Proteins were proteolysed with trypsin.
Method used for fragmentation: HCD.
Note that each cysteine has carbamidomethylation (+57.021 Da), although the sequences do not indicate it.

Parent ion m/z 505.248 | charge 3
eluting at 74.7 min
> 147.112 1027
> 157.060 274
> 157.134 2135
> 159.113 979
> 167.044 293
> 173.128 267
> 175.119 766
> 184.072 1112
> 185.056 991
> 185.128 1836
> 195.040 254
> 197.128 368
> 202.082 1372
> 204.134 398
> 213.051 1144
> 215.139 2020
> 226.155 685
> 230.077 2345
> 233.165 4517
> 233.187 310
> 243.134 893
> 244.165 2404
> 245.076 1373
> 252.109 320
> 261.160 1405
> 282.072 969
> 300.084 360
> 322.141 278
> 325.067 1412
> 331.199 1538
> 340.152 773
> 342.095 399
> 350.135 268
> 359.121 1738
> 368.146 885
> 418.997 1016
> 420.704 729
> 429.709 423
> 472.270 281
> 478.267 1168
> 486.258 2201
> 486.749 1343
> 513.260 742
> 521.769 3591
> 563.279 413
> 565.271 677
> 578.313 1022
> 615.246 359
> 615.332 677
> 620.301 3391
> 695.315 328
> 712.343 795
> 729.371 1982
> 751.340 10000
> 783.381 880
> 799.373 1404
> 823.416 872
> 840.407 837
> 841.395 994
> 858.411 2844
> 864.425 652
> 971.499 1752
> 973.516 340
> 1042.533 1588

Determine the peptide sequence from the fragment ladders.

With a charge of 3+, the precursor at m/z 505.248 amounts to 1512.722 Da as a neutral molecule.

In the y series, reading runs from the C-terminus and begins at water plus a proton (19.018):
y1 147.112: +128.094 = K
y2 244.165: +97.053 = P
y3 331.199: +87.034 = S
y4 478.267: +147.068 = F
y5 615.332: +137.065 = H
y6 729.371: +114.039 = N
y7 858.411: +129.040 = E
y8 971.499: +113.088 = L/I
y9 1042.533: +71.034 = A
Gap between the last y ion and the whole peptide (MH+): 471.20 = unidentified residues

From a start of one proton (1.007), the b ions read from the N-terminal end:
b2 230.077: +229.070 = possibly D + N
b3 359.121: +129.044 = E

Joining the ladders at b 359.121 and y 1042.533: 113.08 = L/I

Together the steps give [229.070 Da]ELALENHFSPK, with each open stretch written as its mass. Leu and Ile weigh the same, so both are written L.

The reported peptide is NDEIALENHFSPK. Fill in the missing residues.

- ND: calculated 229.070, observed 229.070
Peptide mass: 1512.721 Da (calculated).

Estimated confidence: 99%
Ions assigned:
y1+ 147.11
int(IA-CO) 157.13
int(IA) 185.13
a2+ 202.08
b2-NH3+ 213.05
int(EI-CO) 215.14
y2-H2O+ 226.16
b2+ 230.08
int(EI) 243.13
y2+ 244.17
int(DE) 245.08
int(NH) 252.11
y3+ 331.20
b3-NH3+ 342.10
b3+ 359.12
y7-H2O++ 420.70
y7++ 429.71
y4+ 478.27
y8++ 486.26
y9-NH3++ 513.26
y9++ 521.77
y10++ 578.31
y5+ 615.33
y6-NH3+ 712.34
y6+ 729.37
y7-H2O+ 840.41
y7-NH3+ 841.40
y7+ 858.41
y8+ 971.50
y9+ 1042.53